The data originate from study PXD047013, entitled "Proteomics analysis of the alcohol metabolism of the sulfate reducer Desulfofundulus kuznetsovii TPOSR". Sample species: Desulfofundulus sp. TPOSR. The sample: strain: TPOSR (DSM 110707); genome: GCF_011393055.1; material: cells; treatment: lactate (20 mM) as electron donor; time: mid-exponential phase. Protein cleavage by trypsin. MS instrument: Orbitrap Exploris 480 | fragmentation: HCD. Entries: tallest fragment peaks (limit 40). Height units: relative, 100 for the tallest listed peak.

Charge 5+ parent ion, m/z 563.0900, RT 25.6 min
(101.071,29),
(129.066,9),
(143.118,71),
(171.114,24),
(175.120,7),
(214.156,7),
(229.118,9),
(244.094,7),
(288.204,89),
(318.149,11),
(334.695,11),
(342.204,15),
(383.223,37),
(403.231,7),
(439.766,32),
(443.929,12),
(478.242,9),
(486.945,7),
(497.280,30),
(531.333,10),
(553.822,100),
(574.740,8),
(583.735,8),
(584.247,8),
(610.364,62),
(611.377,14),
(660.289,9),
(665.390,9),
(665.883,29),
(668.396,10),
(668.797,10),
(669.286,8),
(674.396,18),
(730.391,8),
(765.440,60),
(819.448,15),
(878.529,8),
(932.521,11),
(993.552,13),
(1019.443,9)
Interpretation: GLM[Oxidation]TTVHSYTNDQQILDLPHKDLR (0.99)
PTMs: oxidation on M3; Formula: C121H195N35O40S; Precursor error: +4.1 ppm; Share of listed intensity explained: 84%; Bonds covered: 14 of 23; Neutral mass: 2810.414 Da; Order taken from the database: G1-L2, T4-D12
What each peak is:
imm Q	101.071
a2	143.118
b2	171.114
y1	175.120
int LD	229.118
int DQ	244.094
y2	288.204
b3	318.149
y5^2+	334.695
int ILD	342.204
y6^2+	383.223
y3	403.231
y7^2+	439.766
int PHKD	478.242
y8^2+	497.280
y4	531.333
y9^2+	553.822
y10^2+	610.364
b12-NH3^2+	660.289
y11-H2O^2+	665.390
y11-NH3^2+	665.883
b12^2+	668.797
y11^2+	674.396
y6	765.440
y7	878.529
y8	993.552